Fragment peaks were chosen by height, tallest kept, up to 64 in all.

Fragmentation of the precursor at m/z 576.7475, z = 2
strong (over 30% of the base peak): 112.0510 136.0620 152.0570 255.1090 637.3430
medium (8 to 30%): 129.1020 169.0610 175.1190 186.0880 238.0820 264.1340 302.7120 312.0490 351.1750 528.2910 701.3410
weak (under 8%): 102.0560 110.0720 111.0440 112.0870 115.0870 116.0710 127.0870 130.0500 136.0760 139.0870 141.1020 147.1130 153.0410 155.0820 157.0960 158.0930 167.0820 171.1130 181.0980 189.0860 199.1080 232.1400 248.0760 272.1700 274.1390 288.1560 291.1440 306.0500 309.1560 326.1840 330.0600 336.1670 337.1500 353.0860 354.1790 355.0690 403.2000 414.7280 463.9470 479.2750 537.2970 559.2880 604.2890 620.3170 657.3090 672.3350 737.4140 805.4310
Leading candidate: GQS(ph)VPGPM(ox)AGR [99%]
Formula: C43H74N15O18PS
Calculated mass: 1151.4795 Da
Error: +0.9 ppm
Intensity explained: 34%
Source protein: Uncharacterized protein (NCU01818, Q7RWC3)
Residues: 211-221
Observed mass: 1151.480 Da
Fragment matches:
immonium R-NH3	112.0870
a2	158.0930
b2-NH3	169.0610
y1	175.1190
b2	186.0880
y2	232.1400
b3-H3PO4	255.1090
y5²⁺	274.1390
y7²⁺	351.1750
b3	353.0860
b4-H3PO4	354.1790
y6	604.2890
y7-CH4SO	637.3430
y7	701.3410

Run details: Sampled organism(s): Neurospora crassa. Experimental condition: strain: FGSC 2489; genotype: wild type; medium: Vogel's salts, pre-grown on 2% sucrose; treatment: cellobiose; dose: 0.5%; time: 2 minute; extract: IMAC phosphopeptide enrichment. The protein sample was treated with trypsin for digestion. These spectra were measured on Q Exactive.